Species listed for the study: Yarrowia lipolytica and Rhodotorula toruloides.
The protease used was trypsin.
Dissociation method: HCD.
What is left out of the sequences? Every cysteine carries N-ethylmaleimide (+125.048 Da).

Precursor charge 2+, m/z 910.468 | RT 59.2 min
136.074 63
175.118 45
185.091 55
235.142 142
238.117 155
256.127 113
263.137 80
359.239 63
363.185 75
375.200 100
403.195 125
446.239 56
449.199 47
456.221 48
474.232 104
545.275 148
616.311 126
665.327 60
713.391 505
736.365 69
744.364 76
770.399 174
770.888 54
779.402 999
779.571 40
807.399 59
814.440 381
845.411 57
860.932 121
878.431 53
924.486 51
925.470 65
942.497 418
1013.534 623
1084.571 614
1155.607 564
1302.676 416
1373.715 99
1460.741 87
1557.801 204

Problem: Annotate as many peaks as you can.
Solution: y1 +R at 175.12; y3 +AI at 359.24; y7 at 713.39; y8 +T at 814.44; y9 +Q at 942.50; y10 +A at 1013.53; y11 +A at 1084.57; y12 +A at 1155.61; y13 +F at 1302.68; y14 +A at 1373.72; y15 +S at 1460.74; y16 +P at 1557.80; y16(2+) at 779.40; y17(2+) +Y at 860.93; b2 +VY at 263.14; b6 at 665.33; b7 +A at 736.37; b8 +A at 807.40; b9 +A at 878.43; y9-H2O at 924.49; y9-NH3 at 925.47; y16-H2O(2+) at 770.40; y16-NH3(2+) at 770.89; a2 at 235.14; PS internal at 185.09; PSA-H2O internal at 238.12; PSA internal at 256.13; PSAF internal at 403.20; PSAFA internal at 474.23; imm. Y at 136.07

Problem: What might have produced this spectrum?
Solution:
1) VYPSAFAAAQTPAGEAIR (0.99)